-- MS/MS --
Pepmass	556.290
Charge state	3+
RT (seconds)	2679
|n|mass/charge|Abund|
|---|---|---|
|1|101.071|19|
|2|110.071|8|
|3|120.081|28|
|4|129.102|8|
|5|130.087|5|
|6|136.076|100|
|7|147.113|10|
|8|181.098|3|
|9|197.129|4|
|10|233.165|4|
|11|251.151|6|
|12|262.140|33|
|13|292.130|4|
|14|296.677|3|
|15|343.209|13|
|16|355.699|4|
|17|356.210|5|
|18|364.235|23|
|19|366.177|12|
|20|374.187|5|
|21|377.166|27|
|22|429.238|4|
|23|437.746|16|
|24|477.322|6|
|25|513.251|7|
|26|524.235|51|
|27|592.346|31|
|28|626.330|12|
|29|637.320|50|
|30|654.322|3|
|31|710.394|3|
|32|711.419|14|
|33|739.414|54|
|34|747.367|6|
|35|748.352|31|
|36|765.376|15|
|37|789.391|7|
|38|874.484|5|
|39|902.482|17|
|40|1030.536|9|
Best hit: IIHIDFYQLFDDK (prob. 99%)
PTMs: none
Calculated mass: 1665.8403 Da
Matched intensity: 87%
Cleavages seen: 10 of 12
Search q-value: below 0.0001
Taxon: Cellulophaga lytica
Observed mass: 1665.848 Da
Stretches of unproven order: I1-H3
Fragment annotation: imm(Q) = 101.071, imm(H) = 110.071, imm(F) = 120.081, y1-H2O = 129.102, y1-NH3 = 130.087, imm(Y) = 136.076, y1 = 147.113, internal IH = 251.151, y2 = 262.140, internal YQ = 292.130, b5++ = 296.677, b3 = 364.235, internal HID = 366.177, y6-H2O++ = 374.187, y3 = 377.166, b4 = 477.322, y4 = 524.235, b5 = 592.346, y5 = 637.320, a6 = 711.419, b6 = 739.414, y6-H2O = 747.367, y6-NH3 = 748.352, y6 = 765.376, a7 = 874.484, b7 = 902.482, b8 = 1030.536

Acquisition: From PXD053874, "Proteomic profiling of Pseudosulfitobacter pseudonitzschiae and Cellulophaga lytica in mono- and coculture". Organisms in this study: Cellulophaga lytica and Pseudosulfitobacter pseudonitzschiae. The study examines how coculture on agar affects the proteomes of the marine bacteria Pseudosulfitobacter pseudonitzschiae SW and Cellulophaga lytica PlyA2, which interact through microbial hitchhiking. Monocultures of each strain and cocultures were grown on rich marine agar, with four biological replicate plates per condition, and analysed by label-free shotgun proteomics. Sample details: material: cells from agar colonies; medium: RMAR agar (1.2% agar). Protein cleavage by trypsin. The instrument in this experiment was Orbitrap Exploris 480; ions were fragmented by HCD.